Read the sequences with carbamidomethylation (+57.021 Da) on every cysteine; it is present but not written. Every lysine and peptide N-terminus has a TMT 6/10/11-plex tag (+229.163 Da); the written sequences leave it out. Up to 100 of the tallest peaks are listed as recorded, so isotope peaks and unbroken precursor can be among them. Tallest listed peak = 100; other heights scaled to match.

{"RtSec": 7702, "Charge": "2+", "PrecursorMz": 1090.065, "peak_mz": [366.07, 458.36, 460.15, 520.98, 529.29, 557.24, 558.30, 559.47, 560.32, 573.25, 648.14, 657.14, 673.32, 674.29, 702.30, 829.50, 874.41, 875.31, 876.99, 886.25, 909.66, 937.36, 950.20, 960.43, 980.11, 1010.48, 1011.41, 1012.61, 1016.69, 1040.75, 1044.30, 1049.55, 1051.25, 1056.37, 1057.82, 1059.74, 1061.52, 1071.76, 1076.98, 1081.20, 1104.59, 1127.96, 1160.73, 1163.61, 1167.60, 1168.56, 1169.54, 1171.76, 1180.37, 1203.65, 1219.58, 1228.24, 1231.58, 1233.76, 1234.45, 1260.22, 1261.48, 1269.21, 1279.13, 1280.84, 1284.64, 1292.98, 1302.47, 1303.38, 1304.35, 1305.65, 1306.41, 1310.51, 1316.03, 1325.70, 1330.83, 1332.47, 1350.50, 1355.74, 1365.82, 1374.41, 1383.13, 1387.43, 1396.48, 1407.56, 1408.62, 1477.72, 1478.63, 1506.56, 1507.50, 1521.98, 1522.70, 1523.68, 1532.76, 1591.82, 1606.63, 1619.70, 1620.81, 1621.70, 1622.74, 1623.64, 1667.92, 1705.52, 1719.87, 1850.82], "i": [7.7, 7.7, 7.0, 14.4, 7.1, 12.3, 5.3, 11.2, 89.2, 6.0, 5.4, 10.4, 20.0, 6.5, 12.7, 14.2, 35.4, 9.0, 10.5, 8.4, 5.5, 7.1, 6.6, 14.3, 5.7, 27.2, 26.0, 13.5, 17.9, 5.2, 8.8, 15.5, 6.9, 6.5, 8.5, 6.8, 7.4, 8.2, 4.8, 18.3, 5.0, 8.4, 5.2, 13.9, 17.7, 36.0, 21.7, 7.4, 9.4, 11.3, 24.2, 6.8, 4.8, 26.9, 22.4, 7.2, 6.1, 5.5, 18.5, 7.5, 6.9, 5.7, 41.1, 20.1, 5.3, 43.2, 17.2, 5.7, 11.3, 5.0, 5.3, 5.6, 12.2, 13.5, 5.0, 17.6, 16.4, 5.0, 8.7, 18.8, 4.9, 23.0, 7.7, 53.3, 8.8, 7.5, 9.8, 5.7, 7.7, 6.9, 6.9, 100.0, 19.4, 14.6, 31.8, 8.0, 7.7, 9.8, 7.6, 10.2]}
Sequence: VMLEGDSEEMGVIPSK
ID confidence: strong
Calculated mass: 2178.1318 Da
Intensity explained: 41%
Cleavages seen: 10 of 15
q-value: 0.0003
Source protein: Disks large homolog 2 (DLG2, Q15700)
Species: Homo sapiens
Peak annotations: b2 = 460.15 | y3 = 560.32 | b3 = 573.25 | y4 = 673.32 | b4 = 702.30 | y6 = 829.50 | b6 = 874.41 | b6 iso1 = 875.31 | y7 = 960.43 | precursor-H2O(2+) = 1081.20 | b9 = 1219.58 | y10 = 1305.65 | b10-H2O = 1332.47 | b10 = 1350.50 | b11 = 1407.56 | b11 iso1 = 1408.62 | y12 = 1477.72 | b12 = 1506.56 | b12 iso1 = 1507.50 | a13 = 1591.82 | y13 = 1606.63 | b13 = 1619.70 | b13 iso1 = 1620.81 | y14 = 1719.87 | y15 = 1850.82

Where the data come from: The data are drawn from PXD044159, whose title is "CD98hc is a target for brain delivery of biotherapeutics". Sample origin: Homo sapiens. The digesting enzyme was trypsin. Precursors were fragmented using CID; instrument: Orbitrap Fusion. Fragment m/z values are accurate only to about 0.5.